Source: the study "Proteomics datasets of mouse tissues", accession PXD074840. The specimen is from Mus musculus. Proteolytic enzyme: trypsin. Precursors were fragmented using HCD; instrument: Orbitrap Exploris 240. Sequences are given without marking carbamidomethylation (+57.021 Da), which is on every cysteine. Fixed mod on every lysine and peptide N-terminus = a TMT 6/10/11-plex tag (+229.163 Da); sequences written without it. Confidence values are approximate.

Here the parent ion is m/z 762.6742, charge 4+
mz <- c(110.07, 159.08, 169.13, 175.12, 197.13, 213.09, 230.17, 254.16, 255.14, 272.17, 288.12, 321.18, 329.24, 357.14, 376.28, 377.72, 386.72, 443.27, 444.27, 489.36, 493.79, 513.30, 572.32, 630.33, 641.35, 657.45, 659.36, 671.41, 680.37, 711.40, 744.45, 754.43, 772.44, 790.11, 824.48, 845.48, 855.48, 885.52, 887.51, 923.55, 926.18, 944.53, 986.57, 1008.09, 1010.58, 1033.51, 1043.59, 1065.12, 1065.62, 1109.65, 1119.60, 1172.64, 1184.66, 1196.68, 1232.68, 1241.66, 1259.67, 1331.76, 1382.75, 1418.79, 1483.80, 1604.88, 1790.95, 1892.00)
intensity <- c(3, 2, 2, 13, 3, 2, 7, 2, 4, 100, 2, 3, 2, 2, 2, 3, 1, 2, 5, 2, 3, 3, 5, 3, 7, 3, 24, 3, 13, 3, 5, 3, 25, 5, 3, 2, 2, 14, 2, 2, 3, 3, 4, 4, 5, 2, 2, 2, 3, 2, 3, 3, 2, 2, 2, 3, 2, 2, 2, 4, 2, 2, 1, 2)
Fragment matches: {"y1+ +R": 175.12, "y2+ +P": 272.17, "y6+": 680.37, "y9+ +HTD": 1033.51, "y13++": 845.48, "b1+ +V": 329.24, "b2+ +D": 444.27, "b3+ +Q": 572.32, "b4+ +S": 659.36, "b5+ +I": 772.44, "b6+ +L": 885.52, "b7+ +T": 986.57, "b8+ +G": 1043.59, "b9+ +E": 1172.64, "b10+ +S": 1259.67, "b15++": 1008.09, "b18++ +HTD": 1184.66, "b18+++": 790.11, "b20+++ +PV": 855.48, "b22+++ +PD": 926.18, "y2-H2O+": 254.16, "y2-NH3+": 255.14, "b4-H2O+": 641.35, "b5-H2O+": 754.43, "b10-H2O+": 1241.66, "a5+": 744.45, "int. TG": 159.08, "int. PV-CO": 169.13, "int. PV": 197.13, "int. DP": 213.09, "int. TGE": 288.12, "int. SVIK": 657.45, "int. KHTD": 711.40, "imm. H": 110.07, "whole tag": 230.17}
Shortlist: {"VDQSILTGESVSVIKHTDPVPDPR": 0.99}
Molecular formula: C128[13C]8H225N33[15N]2O43
Precursor error: -0.9 ppm
Matched intensity: 80%
Bonds covered: 16 of 23
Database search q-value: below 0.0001
Observed mass: 3046.668 Da
Residues whose order the peaks leave open: S12-K15, H16-D18, P19-V20, P21-D22